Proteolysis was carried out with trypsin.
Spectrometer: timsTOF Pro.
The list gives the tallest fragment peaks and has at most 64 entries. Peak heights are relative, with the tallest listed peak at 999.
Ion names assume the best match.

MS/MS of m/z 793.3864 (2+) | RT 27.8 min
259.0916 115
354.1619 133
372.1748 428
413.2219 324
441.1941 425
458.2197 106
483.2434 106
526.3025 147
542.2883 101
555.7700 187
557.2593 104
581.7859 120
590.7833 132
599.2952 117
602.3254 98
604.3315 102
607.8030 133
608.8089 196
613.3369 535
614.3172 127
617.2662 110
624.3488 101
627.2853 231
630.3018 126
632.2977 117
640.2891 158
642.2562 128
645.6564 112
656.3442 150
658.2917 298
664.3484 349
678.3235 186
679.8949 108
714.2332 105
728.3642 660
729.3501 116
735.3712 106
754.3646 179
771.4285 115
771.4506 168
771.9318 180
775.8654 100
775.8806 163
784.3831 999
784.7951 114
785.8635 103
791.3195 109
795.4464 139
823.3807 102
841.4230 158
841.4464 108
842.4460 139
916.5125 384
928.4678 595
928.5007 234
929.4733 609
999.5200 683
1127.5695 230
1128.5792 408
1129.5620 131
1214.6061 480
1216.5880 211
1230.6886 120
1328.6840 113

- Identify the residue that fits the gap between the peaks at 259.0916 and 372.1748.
  Observed 113.0832, residue mass 113.0841, matched to leucine or isoleucine (L/I).

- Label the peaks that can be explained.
  * 259.0916 = b2
* 354.1619 = b3-H2O
* 372.1748 = b3
* 413.2219 = y3
* 441.1941 = b4-H2O
* 458.2197 = int(ELSQ)
* 526.3025 = y4
* 555.7700 = y10-NH3²⁺
* 599.2952 = y11-NH3²⁺
* 607.8030 = y11²⁺
* 613.3369 = y5
* 630.3018 = a6
* 640.2891 = b6-H2O
* 658.2917 = b6
* 664.3484 = y12²⁺
* 728.3642 = y6
* 784.3831 = precursor-H2O²⁺
* 841.4464 = y7
* 928.4678 = y8
* 929.4733 = y8 iso1
* 999.5200 = y9
* 1127.5695 = y10
* 1214.6061 = y11

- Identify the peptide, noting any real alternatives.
  1) EELSQASLDSITHR (prob. 99%)